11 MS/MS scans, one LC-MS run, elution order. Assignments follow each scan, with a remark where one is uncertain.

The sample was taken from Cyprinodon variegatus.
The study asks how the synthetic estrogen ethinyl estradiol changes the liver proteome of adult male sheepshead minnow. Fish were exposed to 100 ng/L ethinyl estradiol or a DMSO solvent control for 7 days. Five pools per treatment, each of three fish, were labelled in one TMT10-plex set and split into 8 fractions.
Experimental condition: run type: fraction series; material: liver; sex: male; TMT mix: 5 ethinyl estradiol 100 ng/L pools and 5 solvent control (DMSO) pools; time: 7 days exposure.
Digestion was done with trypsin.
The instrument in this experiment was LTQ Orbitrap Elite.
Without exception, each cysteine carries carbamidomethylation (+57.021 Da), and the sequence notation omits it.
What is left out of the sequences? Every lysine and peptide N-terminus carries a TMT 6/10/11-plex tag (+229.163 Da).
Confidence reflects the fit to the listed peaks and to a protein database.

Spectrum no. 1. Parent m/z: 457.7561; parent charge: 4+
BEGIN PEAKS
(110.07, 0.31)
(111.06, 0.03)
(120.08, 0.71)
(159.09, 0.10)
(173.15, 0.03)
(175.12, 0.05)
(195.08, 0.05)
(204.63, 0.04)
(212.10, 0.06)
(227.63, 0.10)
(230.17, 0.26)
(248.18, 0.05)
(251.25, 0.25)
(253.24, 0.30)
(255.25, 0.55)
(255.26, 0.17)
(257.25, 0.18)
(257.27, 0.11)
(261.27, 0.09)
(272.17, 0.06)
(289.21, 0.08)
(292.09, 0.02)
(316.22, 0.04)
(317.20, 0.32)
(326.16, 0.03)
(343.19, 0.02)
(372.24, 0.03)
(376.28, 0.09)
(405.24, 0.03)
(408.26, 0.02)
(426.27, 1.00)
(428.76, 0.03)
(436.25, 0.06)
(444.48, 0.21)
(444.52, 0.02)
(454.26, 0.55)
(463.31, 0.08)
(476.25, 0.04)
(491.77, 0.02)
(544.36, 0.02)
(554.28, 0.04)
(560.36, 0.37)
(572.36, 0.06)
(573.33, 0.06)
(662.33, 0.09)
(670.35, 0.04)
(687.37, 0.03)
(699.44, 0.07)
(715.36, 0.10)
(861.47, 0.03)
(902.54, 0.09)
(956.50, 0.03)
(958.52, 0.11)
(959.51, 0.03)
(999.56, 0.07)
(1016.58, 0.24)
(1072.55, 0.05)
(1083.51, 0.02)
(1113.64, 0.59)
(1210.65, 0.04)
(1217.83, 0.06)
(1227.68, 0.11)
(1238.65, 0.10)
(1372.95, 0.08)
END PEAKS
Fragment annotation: 110.07 = imm. H, 120.08 = imm. F, 159.09 = imm. W, 212.10 = NP internal, 227.63 = b2++, 230.17 = intact tag, 272.17 = y3-NH3++, 289.21 = a1+, 317.20 = b1+, 343.19 = WR internal, 376.28 = y1+, 426.27 = a2+, 436.25 = b2-H2O+, 454.26 = b2+, 463.31 = y2+, 554.28 = PNWR internal, 560.36 = y3+, 573.33 = a3+, 699.44 = y4-NH3+, 902.54 = y5+, 999.56 = y6-NH3+, 1016.58 = y6+, 1113.64 = y7+, 1210.65 = y8-NH3+, 1227.68 = y8+
Candidate peptides:
  SHFNPNWRPSK (99%)

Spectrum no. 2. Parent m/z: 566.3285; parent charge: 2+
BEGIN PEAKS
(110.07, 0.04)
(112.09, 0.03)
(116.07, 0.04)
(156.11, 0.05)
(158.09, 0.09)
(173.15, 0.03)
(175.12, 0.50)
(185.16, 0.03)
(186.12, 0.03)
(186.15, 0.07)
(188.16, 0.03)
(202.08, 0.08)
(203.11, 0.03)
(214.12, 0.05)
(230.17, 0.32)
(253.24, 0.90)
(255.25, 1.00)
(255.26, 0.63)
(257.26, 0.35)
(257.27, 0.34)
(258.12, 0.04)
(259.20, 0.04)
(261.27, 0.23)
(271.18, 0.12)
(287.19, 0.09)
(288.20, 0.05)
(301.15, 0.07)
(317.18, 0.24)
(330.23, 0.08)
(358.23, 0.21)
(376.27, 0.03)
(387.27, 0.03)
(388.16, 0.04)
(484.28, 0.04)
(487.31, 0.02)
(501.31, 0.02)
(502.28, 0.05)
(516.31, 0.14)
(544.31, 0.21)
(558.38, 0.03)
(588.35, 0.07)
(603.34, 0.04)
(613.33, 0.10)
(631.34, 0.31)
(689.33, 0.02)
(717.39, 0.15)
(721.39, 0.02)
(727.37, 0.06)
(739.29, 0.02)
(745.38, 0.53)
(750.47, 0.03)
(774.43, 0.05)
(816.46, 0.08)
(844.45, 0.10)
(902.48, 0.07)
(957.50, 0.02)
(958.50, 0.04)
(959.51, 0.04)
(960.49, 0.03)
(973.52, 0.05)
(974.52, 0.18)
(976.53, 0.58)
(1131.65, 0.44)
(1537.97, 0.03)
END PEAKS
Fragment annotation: 112.09 = imm. R-NH3, 158.09 = y1-NH3+, 175.12 = y1+, 230.17 = intact tag, 259.20 = a1+, 271.18 = y2-NH3+, 287.19 = b1+, 288.20 = y2+, 301.15 = SNV internal, 330.23 = a2+, 358.23 = b2+, 387.27 = y3+, 388.16 = WSN internal, 501.31 = y4+, 516.31 = a3+, 544.31 = b3+, 588.35 = y5+, 603.34 = a4+, 613.33 = b4-H2O+, 631.34 = b4+, 717.39 = a5+, 727.37 = b5-H2O+, 745.38 = b5+, 774.43 = y6+, 816.46 = a6+, 844.45 = b6+, 1131.65 = p+
Candidate peptides:
  GAWSNVLR (60%)
  GAWSNVIR (35%)
The I/L forms fit the peaks equally well.

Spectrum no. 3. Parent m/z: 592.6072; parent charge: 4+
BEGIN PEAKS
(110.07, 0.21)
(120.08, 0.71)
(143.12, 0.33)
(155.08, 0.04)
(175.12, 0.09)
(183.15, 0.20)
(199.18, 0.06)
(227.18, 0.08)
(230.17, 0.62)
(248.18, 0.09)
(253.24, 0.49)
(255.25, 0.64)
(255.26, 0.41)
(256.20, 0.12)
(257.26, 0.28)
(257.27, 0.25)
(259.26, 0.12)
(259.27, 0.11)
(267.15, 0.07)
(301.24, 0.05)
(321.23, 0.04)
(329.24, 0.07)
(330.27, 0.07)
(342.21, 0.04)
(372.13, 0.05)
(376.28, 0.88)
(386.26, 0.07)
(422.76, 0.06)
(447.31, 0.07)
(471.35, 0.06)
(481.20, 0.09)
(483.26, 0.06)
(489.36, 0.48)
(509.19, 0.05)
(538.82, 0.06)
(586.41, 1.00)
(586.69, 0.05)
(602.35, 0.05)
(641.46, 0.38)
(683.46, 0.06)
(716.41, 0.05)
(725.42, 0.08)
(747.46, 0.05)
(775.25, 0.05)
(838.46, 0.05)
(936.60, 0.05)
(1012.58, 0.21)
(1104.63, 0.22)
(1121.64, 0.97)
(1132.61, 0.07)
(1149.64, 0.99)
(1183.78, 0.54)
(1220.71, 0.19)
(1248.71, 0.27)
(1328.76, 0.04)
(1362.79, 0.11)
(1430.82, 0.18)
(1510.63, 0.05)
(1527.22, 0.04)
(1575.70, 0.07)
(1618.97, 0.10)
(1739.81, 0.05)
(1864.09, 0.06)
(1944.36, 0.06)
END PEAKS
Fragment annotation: nothing assigned
Candidate peptides: not identified

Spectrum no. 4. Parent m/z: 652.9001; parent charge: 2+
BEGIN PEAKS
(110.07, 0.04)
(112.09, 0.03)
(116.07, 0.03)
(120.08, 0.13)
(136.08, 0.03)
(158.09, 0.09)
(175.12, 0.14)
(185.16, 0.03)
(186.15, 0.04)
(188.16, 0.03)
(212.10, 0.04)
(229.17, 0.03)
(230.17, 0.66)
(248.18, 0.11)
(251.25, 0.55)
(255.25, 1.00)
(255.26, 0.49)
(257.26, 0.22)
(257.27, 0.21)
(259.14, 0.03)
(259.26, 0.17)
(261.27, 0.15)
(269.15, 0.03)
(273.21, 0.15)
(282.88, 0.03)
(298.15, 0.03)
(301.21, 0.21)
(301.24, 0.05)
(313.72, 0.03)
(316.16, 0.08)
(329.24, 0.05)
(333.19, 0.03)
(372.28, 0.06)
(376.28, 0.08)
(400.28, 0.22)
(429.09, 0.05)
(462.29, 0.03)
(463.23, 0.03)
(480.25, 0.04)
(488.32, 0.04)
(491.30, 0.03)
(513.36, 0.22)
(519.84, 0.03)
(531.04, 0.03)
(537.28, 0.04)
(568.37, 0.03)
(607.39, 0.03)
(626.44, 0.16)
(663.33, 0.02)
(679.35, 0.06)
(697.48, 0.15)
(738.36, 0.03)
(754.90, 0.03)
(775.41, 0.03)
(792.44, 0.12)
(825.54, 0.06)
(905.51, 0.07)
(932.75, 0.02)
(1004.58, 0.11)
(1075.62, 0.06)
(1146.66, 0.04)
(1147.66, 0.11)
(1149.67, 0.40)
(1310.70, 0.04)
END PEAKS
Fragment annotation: 112.09 = imm. R-NH3, 120.08 = imm. F, 158.09 = y1-NH3+, 175.12 = y1+, 230.17 = intact tag, 259.14 = y2-NH3+, 269.15 = y5++, 273.21 = a1+, 301.21 = b1+, 316.16 = y3-NH3+, 333.19 = y3+, 372.28 = a2+, 400.28 = b2+, 463.23 = y4-NH3+, 480.25 = y4+, 513.36 = b3+, 537.28 = y5+, 626.44 = b4+, 679.35 = y7+, 697.48 = b5+, 775.41 = y8-NH3+, 792.44 = y8+, 825.54 = b7+, 905.51 = y9+, 1004.58 = y10+
Candidate peptides:
  AVILAAGFGTR (99%)

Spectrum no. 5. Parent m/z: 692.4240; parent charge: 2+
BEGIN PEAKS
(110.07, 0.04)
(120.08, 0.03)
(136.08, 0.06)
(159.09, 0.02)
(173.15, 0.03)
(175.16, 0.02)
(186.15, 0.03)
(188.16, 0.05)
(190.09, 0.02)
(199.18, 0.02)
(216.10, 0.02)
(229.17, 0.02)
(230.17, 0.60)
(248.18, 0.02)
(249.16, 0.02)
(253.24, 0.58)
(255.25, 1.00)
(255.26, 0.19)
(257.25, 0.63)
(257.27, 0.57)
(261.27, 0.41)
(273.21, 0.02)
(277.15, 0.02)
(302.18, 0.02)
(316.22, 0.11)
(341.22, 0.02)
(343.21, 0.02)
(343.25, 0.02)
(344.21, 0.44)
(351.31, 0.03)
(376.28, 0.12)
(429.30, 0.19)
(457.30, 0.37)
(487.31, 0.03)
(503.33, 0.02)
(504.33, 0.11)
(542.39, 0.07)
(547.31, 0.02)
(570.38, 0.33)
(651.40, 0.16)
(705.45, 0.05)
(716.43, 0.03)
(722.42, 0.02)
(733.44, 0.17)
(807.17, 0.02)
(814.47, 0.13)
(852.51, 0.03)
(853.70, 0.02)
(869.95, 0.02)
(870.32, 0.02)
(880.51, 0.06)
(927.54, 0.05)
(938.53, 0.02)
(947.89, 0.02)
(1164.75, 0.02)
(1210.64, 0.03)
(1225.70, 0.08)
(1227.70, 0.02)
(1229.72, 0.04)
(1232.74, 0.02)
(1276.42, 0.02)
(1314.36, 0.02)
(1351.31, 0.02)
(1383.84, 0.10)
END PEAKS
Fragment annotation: 120.08 = imm. F, 136.08 = imm. Y, 230.17 = intact tag, 316.22 = a1+, 344.21 = b1+, 376.28 = y1+, 429.30 = a2+, 457.30 = b2+, 487.31 = y2-NH3+, 504.33 = y2+, 542.39 = a3+, 570.38 = b3+, 651.40 = y3+, 705.45 = a4+, 733.44 = b4+, 814.47 = y4+, 852.51 = a5+, 880.51 = b5+, 927.54 = y5+, 1383.84 = p+
Candidate peptides:
  NLLYFQK (99%)

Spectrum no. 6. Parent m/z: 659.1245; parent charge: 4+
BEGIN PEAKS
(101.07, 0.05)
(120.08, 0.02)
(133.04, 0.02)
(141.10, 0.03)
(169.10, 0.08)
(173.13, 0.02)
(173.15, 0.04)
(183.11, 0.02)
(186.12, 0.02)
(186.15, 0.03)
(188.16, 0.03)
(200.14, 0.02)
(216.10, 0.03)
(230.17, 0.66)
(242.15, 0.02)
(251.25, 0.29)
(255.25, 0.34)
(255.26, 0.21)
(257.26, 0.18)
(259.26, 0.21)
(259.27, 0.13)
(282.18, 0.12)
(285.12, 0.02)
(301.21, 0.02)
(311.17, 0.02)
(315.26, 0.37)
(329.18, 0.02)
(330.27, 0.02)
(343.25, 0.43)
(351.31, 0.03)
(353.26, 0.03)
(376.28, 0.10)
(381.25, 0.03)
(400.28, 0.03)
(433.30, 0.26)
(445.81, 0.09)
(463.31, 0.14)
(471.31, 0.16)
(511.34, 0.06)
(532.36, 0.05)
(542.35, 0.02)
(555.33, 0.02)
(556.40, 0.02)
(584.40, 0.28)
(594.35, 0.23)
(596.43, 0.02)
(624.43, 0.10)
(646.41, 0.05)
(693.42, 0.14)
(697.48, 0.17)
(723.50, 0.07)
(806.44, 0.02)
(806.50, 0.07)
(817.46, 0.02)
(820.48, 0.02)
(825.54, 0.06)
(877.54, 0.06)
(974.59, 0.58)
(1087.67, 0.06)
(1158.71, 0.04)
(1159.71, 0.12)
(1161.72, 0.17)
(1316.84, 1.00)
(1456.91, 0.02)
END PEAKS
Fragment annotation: 101.07 = imm. Q, 133.04 = imm. C(cam), 230.17 = intact tag, 301.21 = b1+, 376.28 = y1+, 400.28 = b2+, 433.30 = y2+, 471.31 = b3+, 532.36 = y3+, 556.40 = a4+, 584.40 = b4+, 646.41 = y4+, 697.48 = b5+, 806.44 = y5+, 825.54 = b6+
Candidate peptides:
  AVALLQSQSIQVTGTTCNVGK (99%)

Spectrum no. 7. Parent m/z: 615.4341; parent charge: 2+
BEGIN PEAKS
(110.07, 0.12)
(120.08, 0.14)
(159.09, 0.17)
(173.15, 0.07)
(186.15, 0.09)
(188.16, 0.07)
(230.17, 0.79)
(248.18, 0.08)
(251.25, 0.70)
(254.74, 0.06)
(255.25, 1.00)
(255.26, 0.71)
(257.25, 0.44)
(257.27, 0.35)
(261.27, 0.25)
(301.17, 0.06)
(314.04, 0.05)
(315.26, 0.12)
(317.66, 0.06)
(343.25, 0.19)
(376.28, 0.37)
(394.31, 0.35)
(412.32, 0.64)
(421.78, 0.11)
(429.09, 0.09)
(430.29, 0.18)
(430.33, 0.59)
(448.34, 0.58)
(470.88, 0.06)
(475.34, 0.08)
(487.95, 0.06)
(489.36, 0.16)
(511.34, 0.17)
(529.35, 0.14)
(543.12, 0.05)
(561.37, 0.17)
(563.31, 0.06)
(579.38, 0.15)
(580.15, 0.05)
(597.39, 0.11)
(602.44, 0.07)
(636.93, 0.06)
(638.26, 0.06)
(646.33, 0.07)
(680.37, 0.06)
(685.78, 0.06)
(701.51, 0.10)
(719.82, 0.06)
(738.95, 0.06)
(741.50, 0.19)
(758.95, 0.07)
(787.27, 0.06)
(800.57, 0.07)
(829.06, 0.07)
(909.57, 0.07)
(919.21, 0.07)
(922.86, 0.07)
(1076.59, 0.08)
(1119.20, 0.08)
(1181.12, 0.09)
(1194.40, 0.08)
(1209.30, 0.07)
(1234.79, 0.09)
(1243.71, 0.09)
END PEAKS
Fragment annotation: 230.17 = intact tag, 315.26 = a1+, 343.25 = b1+, 376.28 = y1+, 430.29 = b2+, 489.36 = y2+, 511.34 = b3-H2O+, 529.35 = b3+, 602.44 = y3+, 701.51 = y4+, 741.50 = b5+, 800.57 = y5+
Candidate peptides:
  LSVVLLK (90%)

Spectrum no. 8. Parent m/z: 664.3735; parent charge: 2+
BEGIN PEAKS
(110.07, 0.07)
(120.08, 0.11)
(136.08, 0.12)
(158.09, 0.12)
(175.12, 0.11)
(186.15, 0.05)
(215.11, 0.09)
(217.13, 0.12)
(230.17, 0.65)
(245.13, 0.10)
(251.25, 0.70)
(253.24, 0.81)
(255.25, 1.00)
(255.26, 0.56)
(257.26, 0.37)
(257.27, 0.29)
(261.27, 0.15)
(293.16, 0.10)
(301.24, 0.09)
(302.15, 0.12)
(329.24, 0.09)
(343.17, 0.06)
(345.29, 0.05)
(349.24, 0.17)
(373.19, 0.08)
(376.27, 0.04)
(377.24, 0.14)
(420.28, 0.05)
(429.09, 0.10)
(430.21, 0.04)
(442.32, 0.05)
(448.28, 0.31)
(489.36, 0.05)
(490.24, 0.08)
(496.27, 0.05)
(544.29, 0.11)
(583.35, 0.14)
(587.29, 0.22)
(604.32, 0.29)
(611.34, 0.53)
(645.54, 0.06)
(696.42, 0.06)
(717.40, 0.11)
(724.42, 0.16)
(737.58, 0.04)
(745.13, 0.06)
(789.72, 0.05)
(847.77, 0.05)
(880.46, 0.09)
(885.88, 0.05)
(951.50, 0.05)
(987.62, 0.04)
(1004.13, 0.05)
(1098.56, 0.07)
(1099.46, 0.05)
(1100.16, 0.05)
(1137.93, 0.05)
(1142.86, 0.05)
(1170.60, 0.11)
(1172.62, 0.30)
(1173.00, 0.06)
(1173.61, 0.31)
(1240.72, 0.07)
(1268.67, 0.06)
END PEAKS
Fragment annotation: 120.08 = imm. F, 136.08 = imm. Y, 158.09 = y1-NH3+, 175.12 = y1+, 215.11 = y2-NH3+, 230.17 = intact tag, 302.15 = PFG internal, 343.17 = y4-NH3+, 349.24 = a1+, 373.19 = PFGA internal, 377.24 = b1+, 420.28 = a2+, 430.21 = PFGAG internal, 448.28 = b2+, 490.24 = y5-NH3+, 583.35 = a3+, 587.29 = y6-NH3+, 604.32 = y6+, 611.34 = b3+, 717.40 = y7+, 724.42 = b4+, 880.46 = y8+, 951.50 = y9+
Candidate peptides:
  FAYIPFGAGR (99%)

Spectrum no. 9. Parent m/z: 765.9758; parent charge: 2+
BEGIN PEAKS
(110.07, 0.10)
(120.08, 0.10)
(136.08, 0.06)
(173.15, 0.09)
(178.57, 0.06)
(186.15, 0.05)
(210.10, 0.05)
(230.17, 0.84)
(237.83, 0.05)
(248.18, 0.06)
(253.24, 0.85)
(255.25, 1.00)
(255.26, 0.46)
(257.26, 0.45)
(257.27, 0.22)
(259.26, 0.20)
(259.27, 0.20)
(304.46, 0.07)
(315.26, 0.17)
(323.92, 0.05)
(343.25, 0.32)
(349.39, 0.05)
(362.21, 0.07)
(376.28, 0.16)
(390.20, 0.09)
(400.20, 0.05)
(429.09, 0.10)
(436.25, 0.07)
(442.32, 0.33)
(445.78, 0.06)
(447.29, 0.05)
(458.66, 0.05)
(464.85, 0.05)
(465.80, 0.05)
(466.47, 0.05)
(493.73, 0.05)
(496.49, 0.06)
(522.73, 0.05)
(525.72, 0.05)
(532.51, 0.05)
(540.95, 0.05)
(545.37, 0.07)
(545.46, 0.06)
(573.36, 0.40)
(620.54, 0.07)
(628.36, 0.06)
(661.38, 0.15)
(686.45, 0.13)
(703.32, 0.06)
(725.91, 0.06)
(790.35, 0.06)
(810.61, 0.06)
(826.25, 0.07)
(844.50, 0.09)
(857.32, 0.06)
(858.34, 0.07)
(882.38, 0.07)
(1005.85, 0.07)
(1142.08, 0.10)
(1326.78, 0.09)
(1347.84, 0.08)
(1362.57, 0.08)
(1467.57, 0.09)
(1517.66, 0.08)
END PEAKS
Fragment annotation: 230.17 = intact tag, 315.26 = a1+, 343.25 = b1+, 376.28 = y1+, 442.32 = b2+, 545.37 = a3+, 573.36 = b3+, 661.38 = y6+, 686.45 = b4+
Candidate peptides:
  LVMILAGGGGGK (75%)

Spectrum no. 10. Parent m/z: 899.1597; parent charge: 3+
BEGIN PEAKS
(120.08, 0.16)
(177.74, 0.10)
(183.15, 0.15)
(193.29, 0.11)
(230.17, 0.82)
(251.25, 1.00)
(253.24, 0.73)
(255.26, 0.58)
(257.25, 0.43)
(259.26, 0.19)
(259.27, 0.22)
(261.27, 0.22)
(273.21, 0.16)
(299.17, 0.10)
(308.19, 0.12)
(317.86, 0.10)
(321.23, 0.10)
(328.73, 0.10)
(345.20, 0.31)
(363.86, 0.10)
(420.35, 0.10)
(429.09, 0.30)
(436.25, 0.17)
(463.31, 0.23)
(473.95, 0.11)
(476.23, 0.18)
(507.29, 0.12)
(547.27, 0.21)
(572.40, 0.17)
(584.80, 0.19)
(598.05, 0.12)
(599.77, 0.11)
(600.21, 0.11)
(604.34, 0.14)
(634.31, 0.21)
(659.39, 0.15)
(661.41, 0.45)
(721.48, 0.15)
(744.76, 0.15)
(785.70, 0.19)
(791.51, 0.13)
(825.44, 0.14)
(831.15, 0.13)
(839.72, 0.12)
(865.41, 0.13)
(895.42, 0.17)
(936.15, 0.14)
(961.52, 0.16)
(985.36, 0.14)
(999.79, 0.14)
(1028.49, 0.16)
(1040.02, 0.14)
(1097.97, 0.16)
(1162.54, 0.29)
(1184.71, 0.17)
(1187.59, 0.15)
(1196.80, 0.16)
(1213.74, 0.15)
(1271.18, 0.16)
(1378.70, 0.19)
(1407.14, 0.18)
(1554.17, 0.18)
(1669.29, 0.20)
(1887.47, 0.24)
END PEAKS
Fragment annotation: 120.08 = imm. F, 230.17 = intact tag, 345.20 = b1+, 463.31 = y2+, 476.23 = b2+, 547.27 = b3+, 634.31 = b4+, 661.41 = y4+, 825.44 = b12++, 895.42 = b6+, 1162.54 = b8-NH3+
Candidate peptides:
  DMASFNQRPIIFALSNPTSK (90%)

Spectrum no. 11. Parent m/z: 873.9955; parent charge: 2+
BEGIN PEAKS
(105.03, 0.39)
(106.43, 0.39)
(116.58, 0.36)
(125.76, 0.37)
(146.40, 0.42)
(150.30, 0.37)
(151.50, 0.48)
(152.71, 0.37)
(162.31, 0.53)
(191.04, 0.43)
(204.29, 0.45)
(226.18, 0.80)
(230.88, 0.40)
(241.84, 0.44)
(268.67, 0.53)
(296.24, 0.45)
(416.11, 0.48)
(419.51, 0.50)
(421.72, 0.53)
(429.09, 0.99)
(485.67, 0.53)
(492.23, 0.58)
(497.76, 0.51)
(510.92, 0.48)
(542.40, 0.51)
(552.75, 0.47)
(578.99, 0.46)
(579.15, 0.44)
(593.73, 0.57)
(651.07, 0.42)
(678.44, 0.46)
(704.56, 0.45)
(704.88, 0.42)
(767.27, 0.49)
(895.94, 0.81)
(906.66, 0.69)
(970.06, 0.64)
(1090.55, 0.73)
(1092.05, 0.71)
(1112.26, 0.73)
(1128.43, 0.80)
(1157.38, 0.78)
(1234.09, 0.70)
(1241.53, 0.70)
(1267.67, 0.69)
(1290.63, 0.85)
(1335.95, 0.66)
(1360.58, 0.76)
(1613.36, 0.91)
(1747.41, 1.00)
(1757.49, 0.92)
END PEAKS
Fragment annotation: nothing assigned
Candidate peptides: no confident match